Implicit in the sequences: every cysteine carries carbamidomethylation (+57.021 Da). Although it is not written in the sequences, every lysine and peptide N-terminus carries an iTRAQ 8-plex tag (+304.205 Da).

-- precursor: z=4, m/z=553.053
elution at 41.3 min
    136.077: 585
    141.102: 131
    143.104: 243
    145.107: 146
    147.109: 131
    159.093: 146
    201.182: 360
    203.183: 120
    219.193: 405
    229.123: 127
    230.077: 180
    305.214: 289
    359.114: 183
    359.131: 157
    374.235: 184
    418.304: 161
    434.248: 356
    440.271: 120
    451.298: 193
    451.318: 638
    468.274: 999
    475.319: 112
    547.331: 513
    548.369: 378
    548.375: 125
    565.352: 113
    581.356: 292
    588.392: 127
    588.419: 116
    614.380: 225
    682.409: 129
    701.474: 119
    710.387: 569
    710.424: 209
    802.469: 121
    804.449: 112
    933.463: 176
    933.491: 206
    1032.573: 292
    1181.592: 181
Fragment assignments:
b1+ 468.27
y1+ 451.32
immonium Y 136.08
b2+ 581.36
tag ion 305.21
y2+ 614.38
b7+ 1181.59
a3+ 682.41
y4+ 802.47
Best match: YLEINDEILSTYK (very high)
PTMs: only the fixed ones
Share of listed intensity explained: 35%
Backbone bonds with an ion: 6 of 12
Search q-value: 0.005
From protein: Pyrophosphate--fructose 6-phosphate 1-phosphotransferase subunit alpha (PFP-ALPHA, A0A445B0R4)
Position in protein: 171-183
Stretches of unproven order: E3-E7, S10-T11

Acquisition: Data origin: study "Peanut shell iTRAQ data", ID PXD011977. The sample comes from Arachis hypogaea. Digest: trypsin. The experiment used TripleTOF 5600 as its mass spectrometer.